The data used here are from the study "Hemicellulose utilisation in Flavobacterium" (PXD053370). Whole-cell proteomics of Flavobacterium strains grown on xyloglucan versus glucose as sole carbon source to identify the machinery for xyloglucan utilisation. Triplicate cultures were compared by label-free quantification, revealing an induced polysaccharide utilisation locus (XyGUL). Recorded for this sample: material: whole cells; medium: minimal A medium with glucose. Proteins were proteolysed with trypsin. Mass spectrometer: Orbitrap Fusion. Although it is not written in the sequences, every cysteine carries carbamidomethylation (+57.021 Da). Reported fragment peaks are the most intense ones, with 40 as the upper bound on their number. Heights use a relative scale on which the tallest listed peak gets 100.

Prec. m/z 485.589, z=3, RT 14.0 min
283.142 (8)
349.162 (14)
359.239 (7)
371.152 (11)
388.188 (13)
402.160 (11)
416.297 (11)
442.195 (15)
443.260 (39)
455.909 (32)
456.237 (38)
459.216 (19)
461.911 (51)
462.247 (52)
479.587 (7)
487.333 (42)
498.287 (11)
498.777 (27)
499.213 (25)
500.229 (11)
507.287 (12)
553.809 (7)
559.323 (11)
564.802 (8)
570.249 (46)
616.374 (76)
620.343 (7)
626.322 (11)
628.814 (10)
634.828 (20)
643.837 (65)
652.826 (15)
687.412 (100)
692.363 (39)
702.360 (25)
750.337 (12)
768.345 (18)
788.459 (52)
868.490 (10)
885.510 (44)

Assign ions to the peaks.
y3 +IRK 416.30
y4 +A 487.33
y5 +E 616.37
y6 +A 687.41
y7 +T 788.46
y8 +P 885.51
y8^2 443.26
y9^2 +Q 507.29
y10^2 +D 564.80
y12^2 +GT 643.84
y13^2 +P 692.36
y13^3 461.91
b5 442.20
b6 +Q 570.25
b8 +PT 768.35
y8-17 868.49
y9-18^2 498.29
y9-17^2 498.78
y12-18^2 634.83
b8-18 750.34
prec-18^3 479.59
int. PGTD 371.15
int. GTDQ 402.16
int. PGTDQ 499.21
y13^3 13C 462.25

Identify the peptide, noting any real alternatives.
1. APGTDQPTAEAIRK, probability 0.99